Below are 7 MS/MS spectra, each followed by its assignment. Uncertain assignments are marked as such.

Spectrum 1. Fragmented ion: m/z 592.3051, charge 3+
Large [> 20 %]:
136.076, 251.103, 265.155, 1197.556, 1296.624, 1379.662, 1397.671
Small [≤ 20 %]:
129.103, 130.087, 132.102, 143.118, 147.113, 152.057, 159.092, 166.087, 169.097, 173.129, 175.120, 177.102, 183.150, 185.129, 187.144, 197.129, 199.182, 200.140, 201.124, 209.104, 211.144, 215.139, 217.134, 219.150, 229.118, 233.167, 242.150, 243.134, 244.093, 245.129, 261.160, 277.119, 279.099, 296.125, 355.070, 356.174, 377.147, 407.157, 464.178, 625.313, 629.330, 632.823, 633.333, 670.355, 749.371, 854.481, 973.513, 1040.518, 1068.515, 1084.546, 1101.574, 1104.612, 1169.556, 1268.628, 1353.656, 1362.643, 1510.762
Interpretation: DYQGPLKEHEVTIFV (99%)
Modifications: none
Calculated monoisotopic mass: 1773.8938 Da
Precursor error: -0.2 ppm
Matched intensity: 65%
Organism: Mus musculus
Measured neutral mass: 1773.893 Da
Fragment ions: 265.16 [y2], 279.10 [b2], 407.16 [b3], 464.18 [b4], 1068.52 [b9], 1197.56 [b10], 1296.62 [b11], 1397.67 [b12], 1510.76 [b13], 1379.66 [b12-H2O], 251.10 [a2], 1040.52 [a9], 1169.56 [a10], 1268.63 [a11], 173.13 [internal-VT-CO], 183.15 [internal-PL-CO], 187.14 [internal-TI-CO], 197.13 [internal-TI-H2O], 201.12 [internal-VT], 211.14 [internal-PL], 215.14 [internal-TI], 229.12 [internal-EV], 233.17 [internal-IF-CO], 261.16 [internal-IF], 136.08 [immonium Y]

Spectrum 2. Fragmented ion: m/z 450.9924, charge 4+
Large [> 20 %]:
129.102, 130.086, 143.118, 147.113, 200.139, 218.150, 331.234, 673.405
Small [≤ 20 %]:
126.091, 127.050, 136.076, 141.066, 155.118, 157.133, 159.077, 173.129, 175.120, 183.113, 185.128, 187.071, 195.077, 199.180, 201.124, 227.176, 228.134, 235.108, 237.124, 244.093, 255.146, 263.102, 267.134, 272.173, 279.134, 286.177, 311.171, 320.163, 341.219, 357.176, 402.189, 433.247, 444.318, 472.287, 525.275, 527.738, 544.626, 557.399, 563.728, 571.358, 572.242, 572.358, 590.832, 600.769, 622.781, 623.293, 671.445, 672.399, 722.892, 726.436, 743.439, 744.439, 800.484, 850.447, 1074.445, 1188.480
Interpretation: (+57.02)-LGETYKDHENIIIAK (75%); else anything else (25%)
Measured neutral mass: 1799.940 Da
Fragment ions: 147.11 [y1], 218.15 [y2], 331.23 [y3], 444.32 [y4], 557.40 [y5], 671.45 [y6], 800.48 [y7], 590.83 [y10^2], 722.89 [y12^2], 525.28 [y13^3], 228.13 [b2], 357.18 [b3], 622.78 [b10^2], 129.10 [y1-H2O], 130.09 [y1-NH3], 201.12 [y2-NH3], 143.12 [a1], 200.14 [a2], 157.13 [internal-IA-CO], 159.08 [internal-GE-CO], 185.13 [internal-IA], 187.07 [internal-GE], 199.18 [internal-II-CO], 227.18 [internal-II], 244.09 [internal-EN], 341.22 [internal-NII], 136.08 [immonium Y]

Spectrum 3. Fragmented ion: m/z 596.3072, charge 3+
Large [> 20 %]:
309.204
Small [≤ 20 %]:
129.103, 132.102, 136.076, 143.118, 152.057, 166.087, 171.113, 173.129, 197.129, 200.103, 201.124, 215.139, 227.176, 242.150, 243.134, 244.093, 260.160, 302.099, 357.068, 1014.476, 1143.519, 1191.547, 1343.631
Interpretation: SLEGDLEDLKDQIAQL (90%)
Modifications: none
Calculated monoisotopic mass: 1785.8996 Da
Precursor error: +0.1 ppm
Matched intensity: 26%
Organism: Mus musculus
Measured neutral mass: 1785.900 Da
Fragment ions: 132.10 [y1], 260.16 [y2], 201.12 [b2], 1343.63 [b12], 242.15 [y2-H2O], 243.13 [y2-NH3], 173.13 [a2], 302.10 [internal-EGD]

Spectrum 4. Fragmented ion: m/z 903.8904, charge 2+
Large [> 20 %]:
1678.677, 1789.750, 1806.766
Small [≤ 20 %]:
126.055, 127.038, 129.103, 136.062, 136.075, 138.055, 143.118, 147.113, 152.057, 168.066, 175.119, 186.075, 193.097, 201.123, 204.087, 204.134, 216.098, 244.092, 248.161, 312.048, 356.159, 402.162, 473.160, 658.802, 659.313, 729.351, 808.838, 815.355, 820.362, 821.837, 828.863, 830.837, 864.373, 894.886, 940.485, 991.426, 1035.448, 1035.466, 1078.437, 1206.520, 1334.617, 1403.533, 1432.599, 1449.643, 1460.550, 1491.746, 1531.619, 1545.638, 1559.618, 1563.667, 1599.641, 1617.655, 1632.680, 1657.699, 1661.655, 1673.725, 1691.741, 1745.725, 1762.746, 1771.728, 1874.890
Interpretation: none found
Measured neutral mass: 1805.766 Da

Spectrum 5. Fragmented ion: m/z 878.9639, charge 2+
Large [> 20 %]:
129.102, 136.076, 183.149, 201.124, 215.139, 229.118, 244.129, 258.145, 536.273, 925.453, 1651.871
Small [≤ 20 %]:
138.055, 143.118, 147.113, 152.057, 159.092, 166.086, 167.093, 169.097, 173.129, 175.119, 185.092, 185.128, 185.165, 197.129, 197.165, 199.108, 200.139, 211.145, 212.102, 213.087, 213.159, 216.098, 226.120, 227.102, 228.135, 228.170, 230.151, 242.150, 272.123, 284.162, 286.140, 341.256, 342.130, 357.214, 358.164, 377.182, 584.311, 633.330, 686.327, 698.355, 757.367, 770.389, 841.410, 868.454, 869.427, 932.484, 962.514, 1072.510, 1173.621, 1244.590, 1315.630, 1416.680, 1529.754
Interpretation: KVITAFNDGLNHLDSL (90%)
Modifications: none
Calculated monoisotopic mass: 1755.9155 Da
Precursor error: -1.3 ppm
Matched intensity: 16%
Measured neutral mass: 1755.913 Da
Fragment ions: 584.31 [y5], 698.36 [y6], 868.45 [y8], 1244.59 [y11], 1315.63 [y12], 1416.68 [y13], 1529.75 [y14], 228.17 [b2], 341.26 [b3], 1173.62 [b11], 201.12 [y2-H2O], 211.15 [b2-NH3]

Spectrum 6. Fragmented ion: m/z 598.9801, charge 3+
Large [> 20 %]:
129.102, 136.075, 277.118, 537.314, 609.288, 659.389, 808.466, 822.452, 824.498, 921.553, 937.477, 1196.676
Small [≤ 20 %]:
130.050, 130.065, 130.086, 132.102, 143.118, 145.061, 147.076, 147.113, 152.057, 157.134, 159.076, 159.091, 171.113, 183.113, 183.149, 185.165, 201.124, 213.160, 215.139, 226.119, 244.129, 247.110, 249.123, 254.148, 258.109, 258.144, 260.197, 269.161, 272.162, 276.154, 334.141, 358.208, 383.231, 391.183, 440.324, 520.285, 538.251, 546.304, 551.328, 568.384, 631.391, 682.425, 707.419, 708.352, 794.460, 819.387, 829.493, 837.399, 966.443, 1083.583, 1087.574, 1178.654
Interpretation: KVLVGANFEEVAFDEK (99%)
Modifications: none
Calculated monoisotopic mass: 1793.9200 Da
Precursor error: -0.8 ppm
Matched intensity: 27%
Organism: Mus musculus
Measured neutral mass: 1793.918 Da
Fragment ions: 147.11 [y1], 276.15 [y2], 391.18 [y3], 538.25 [y4], 609.29 [y5], 708.35 [y6], 837.40 [y7], 966.44 [y8], 440.32 [b4], 568.38 [b6], 682.43 [b7], 829.49 [b8], 1087.57 [b10], 129.10 [y1-H2O], 130.09 [y1-NH3], 258.14 [y2-H2O], 819.39 [y7-H2O]

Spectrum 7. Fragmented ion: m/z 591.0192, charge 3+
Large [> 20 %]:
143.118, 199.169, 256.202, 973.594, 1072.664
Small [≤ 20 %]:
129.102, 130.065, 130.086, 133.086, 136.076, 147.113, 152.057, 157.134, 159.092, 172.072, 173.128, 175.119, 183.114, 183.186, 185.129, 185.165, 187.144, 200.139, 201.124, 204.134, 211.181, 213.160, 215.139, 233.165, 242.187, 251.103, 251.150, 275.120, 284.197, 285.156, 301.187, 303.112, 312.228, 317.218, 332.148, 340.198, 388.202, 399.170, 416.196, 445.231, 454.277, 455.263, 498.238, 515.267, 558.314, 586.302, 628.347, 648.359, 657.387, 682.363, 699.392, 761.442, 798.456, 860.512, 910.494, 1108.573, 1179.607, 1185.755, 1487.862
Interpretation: (+57.02)-LLGNMIVIVLGHHLGK (70%); else anything else (30%)
Measured neutral mass: 1770.036 Da
Fragment ions: 147.11 [y1], 204.13 [y2], 317.22 [y3], 454.28 [y4], 648.36 [y6], 761.44 [y7], 860.51 [y8], 973.59 [y9], 1072.66 [y10], 1185.76 [y11], 1487.86 [y14], 284.20 [b2], 455.26 [b4], 586.30 [b5], 699.39 [b6], 798.46 [b7], 129.10 [y1-H2O], 130.09 [y1-NH3], 682.36 [b6-NH3], 143.12 [a1], 256.20 [a2], 172.07 [internal-GN], 185.17 [internal-IV-CO], 213.16 [internal-IV], 251.15 [internal-HL], 285.16 [internal-LGN], 303.11 [internal-GNM], 312.23 [internal-VIV], 332.15 [internal-GHH], 416.20 [internal-LGNM], 445.23 [internal-LGHH]

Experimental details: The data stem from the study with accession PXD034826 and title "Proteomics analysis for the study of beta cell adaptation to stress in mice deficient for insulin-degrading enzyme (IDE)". The sample was prepared from Mus musculus. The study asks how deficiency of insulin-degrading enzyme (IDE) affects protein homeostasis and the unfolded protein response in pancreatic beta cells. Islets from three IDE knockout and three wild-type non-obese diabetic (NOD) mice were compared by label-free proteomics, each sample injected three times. Proteins were proteolysed with trypsin. Source instrument: timsTOF. Note that fragments of known charge are reported as if singly charged.